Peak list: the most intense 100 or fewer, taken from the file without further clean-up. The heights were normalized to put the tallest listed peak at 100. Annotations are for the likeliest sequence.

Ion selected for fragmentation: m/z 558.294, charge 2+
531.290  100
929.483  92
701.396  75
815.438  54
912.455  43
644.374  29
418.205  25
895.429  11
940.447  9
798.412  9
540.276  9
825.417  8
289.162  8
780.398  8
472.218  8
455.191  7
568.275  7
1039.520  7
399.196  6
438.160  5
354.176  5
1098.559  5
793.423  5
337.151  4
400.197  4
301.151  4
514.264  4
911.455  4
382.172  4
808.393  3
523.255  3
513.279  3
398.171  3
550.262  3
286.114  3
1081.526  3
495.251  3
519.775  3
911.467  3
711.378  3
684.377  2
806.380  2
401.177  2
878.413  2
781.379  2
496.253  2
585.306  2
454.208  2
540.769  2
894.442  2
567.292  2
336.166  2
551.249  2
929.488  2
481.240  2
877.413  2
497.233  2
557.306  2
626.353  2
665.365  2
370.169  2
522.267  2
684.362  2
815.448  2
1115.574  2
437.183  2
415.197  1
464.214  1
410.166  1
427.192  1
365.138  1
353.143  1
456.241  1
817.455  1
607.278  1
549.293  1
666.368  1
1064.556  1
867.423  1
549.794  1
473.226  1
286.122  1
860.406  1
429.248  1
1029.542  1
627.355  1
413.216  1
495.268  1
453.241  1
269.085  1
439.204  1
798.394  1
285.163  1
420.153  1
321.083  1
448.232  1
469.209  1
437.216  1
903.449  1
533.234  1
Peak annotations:
286.114,NNG internal
289.162,y_2+
301.151,b_3+
398.171,b_4-NH3+
400.197,y_3-H2O+
401.177,y_3-NH3+
415.197,b_4+
418.205,y_3+
454.208,b_5-H2O+
455.191,b_5-NH3+
456.241,y_8-H2O++
472.218,b_5+
513.279,y_4-H2O+
514.264,y_4-NH3+
531.290,y_4+
549.293,precursor-H2O++
549.794,precursor-H2O++ 13C
557.306,a_6+
567.292,b_6-H2O+
568.275,b_6-NH3+
585.306,b_6+
644.374,y_5+
684.362,y_6-NH3+
701.396,y_6+
798.412,y_7-NH3+
815.438,y_7+
911.467,y_8-H2O+
912.455,y_8-NH3+
929.483,y_8+
Shortlist: {"SVNNGILENR": "99%"}
PTMs: none | Calculated monoisotopic mass: 1114.5731 Da | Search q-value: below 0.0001

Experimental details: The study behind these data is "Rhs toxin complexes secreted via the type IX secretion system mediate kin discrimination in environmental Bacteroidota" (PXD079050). The sample derives from Chryseobacterium nematophagum. Sample conditions: material: culture supernatant (secreted proteins); genotype: wild type; time: overnight culture; extract: TCA precipitation. The protein sample was treated with trypsin for digestion. Spectra from timsTOF HT.